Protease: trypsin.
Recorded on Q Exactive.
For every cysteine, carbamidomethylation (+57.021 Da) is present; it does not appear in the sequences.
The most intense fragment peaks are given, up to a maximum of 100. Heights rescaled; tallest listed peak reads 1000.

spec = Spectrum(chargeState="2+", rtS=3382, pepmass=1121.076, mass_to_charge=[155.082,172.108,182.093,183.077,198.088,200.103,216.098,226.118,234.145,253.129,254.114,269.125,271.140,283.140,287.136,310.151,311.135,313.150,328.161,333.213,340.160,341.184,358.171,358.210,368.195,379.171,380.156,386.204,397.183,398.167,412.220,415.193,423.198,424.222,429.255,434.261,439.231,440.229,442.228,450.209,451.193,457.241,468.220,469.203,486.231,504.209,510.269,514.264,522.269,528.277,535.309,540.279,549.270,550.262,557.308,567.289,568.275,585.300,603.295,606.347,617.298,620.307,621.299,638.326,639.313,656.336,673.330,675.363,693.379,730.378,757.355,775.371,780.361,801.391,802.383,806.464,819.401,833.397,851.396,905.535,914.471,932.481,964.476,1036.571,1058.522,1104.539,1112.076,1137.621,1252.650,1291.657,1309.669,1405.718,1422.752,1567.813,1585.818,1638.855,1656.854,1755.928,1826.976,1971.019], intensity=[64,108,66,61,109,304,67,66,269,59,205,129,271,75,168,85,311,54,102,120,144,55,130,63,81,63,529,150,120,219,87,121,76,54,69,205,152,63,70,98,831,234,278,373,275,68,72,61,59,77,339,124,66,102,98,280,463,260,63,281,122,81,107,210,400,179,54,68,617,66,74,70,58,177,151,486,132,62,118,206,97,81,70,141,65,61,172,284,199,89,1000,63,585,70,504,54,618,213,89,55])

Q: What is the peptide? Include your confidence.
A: {"QAAGSAVAYLGDTMVLSATTVSK": 0.99}

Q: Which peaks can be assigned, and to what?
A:
a2: 172.11
b2-H2O: 182.09
b2-NH3: 183.08
AGS-H2O internal: 198.09
b2: 200.10
AGS internal: 216.10
y2: 234.15
b3-H2O: 253.13
b3-NH3: 254.11
b3: 271.14
AAGS internal: 287.14
b4-H2O: 310.15
b4-NH3: 311.14
b4: 328.16
y3: 333.21
b5-H2O: 397.18
b5-NH3: 398.17
b5: 415.19
y4: 434.26
b6-H2O: 468.22
b6-NH3: 469.20
b6: 486.23
y5: 535.31
a7: 557.31
b7-H2O: 567.29
b7-NH3: 568.28
b7: 585.30
y6: 606.35
b8-H2O: 638.33
b8-NH3: 639.31
b8: 656.34
y7-H2O: 675.36
y7: 693.38
b9-H2O: 801.39
y8: 806.46
b9: 819.40
y9: 905.54
b10-H2O: 914.47
b10: 932.48
y10: 1036.57
b12: 1104.54
p-H2O++: 1112.08
y11: 1137.62
y12: 1252.65
y13-H2O: 1291.66
y13: 1309.67
y14-NH3: 1405.72
y14: 1422.75
y15-H2O: 1567.81
y15: 1585.82
y16-H2O: 1638.86
y16: 1656.85
y17: 1755.93
y20: 1971.02

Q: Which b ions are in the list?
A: b2, b3, b4, b5, b6, b7, b8, b9, b10 and b12.

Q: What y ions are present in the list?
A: y2, y3, y4, y5, y6, y7, y8, y9, y10, y11, y12, y13, y14, y15, y16, y17 and y20.

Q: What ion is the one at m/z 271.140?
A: At m/z 271.140: b3, corresponding to the first 3 residues (QAA), charge 1+.

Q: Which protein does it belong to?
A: Polyribonucleotide nucleotidyltransferase (pnp, Q0RDT1), residues 31 to 53.